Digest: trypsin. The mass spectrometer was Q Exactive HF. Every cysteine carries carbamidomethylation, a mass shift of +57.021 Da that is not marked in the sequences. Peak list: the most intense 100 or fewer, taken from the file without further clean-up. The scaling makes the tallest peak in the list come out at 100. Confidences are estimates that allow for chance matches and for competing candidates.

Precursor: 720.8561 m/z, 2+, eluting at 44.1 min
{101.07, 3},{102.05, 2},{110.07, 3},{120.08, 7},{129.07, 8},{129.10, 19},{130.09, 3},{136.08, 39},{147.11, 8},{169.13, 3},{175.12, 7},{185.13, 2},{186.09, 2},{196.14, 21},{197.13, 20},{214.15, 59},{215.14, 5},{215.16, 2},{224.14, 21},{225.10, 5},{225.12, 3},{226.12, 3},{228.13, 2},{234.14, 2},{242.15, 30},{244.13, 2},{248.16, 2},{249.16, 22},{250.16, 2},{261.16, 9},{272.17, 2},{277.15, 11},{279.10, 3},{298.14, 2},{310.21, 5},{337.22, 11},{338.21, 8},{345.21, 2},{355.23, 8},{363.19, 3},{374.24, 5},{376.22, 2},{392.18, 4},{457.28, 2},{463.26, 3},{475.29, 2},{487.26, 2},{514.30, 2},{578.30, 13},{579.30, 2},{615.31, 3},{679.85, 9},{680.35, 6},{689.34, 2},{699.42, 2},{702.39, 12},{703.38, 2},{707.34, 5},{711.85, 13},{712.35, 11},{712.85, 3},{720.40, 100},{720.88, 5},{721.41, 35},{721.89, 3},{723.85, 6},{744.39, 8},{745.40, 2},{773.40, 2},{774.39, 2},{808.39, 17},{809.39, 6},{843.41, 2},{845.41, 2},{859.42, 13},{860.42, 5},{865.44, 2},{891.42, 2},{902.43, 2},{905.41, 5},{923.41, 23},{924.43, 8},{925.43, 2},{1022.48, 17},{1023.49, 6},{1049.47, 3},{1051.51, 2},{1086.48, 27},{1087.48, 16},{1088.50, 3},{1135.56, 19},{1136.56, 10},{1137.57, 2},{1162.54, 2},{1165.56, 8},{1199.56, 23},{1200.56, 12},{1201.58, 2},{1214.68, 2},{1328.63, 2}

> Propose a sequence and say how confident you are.
QIIYDTEGM(+15.99)LNK
Conf.: high, 99%
Other possibilities: nothing close

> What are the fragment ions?
147.11: y1, 261.16: y2, 374.24: y3, 578.30: y5, 707.34: y6, 808.39: y7, 923.41: y8, 1086.48: y9, 1199.56: y10, 242.15: b2, 355.23: b3, 129.10: y1-18, 130.09: y1-17, 244.13: y2-17, 514.30: y5-64, 689.34: y6-18, 744.39: y7-64, 905.41: y8-18, 1022.48: y9-64, 1135.56: y10-64, 224.14: b2-18, 225.12: b2-17, 337.22: b3-18, 338.21: b3-17, 615.31: b5-18, 845.41: b7-18, 902.43: b8-18, 1049.47: b9-18, 1162.54: b10-18, 101.07: a1, 214.15: a2, 711.85: prec-18^2+, 228.13: internal LN, 249.16: internal IY-28, 277.15: internal IY, 279.10: internal YD, 392.18: internal IYD, 102.05: imm E, 136.08: imm Y, 215.16: a2 isotope, 250.16: internal IY-28 isotope, 712.35: prec-18^2+ isotope, 712.85: prec-18^2+ 2nd isotope, 745.40: y7-64 isotope, 809.39: y7 isotope, 1087.48: y9 isotope, 1136.56: y10-64 isotope, 1137.57: y10-64 2nd isotope, 1200.56: y10 isotope

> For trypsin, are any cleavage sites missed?
It has none.